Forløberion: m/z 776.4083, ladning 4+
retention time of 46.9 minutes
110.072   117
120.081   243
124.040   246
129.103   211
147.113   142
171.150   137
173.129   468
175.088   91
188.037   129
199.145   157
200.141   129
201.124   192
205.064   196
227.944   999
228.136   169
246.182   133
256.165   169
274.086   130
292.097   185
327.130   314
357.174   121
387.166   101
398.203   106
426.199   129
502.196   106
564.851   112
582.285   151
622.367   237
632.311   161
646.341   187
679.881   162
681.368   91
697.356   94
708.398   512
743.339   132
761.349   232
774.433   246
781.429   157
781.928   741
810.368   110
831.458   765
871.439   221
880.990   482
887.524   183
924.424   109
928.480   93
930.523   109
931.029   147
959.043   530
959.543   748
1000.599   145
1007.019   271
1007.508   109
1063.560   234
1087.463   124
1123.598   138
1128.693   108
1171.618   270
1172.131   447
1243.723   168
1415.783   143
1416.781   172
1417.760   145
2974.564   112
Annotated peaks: 120.081 is Imm-F | 129.103 is y1-H2O | 147.113 is y1 | 171.150 is internal VV-CO | 173.129 is y3++ | 199.145 is internal VV | 200.141 is internal LN-CO | 201.124 is internal SL | 205.064 is b2 | 228.136 is internal LN | 246.182 is y2 | 256.165 is internal VGV | 274.086 is b3-H2O | 292.097 is b3 | 327.130 is internal PDN | 357.174 is internal NLE | 387.166 is b4-H2O | 426.199 is internal PDNV | 502.196 is b5-NH3 | 564.851 is y10++ | 582.285 is internal PDNVGV | 622.367 is y11++ | 632.311 is b6 | 646.341 is y6 | 679.881 is y12++ | 697.356 is b7-CH4SO | 708.398 is y13++ | 743.339 is b7-H2O | 761.349 is b7 | 774.433 is y7 | 781.429 is y22+++ | 781.928 is y14++ | 831.458 is y15++ | 880.990 is y16++ | 887.524 is y8 | 930.523 is y17++ | 931.029 is y17++ 13C | 959.043 is y18++ | 959.543 is y18++ 13C | 1000.599 is y9 | 1087.463 is b10 | 1128.693 is y10 | 1171.618 is y22++ | 1243.723 is y11 | 1415.783 is y13 | 1416.781 is y13 13C
Call: GM[Oxidation]SLNLEPDNVGVVVFGN[Deamidated]DKLIKEGDVVK (prob. 99%)
Elemental formula: C136H224N34O46S
Monoisotopic mass: 3101.5955 Da
Precursor mass error: +2.8 ppm
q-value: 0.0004
From protein: ATP synthase F(1) complex subunit alpha, mitochondrial (Atp5f1a, Q03265)
Precursor neutral mass: 3101.604 Da
Stretches of unproven order: G1-M2, L4-L6, P8-N10, E24-D26

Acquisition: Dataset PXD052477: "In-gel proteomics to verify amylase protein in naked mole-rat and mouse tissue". The study's record names Mus musculus and Heterocephalus glaber. The study asks how naked mole-rat hearts handle glycogen under anoxia and whether amylase protein is present in naked mole-rat and mouse organs. Heart, liver and brain homogenates from both species were separated by SDS-PAGE, and bands in the expected amylase size ranges were excised and analysed by proteomics to verify amylase. Experimental condition: extract: in-gel tryptic digest. Digestion: trypsin. Spectra were acquired by HCD fragmentation; the instrument was Orbitrap Exploris 480.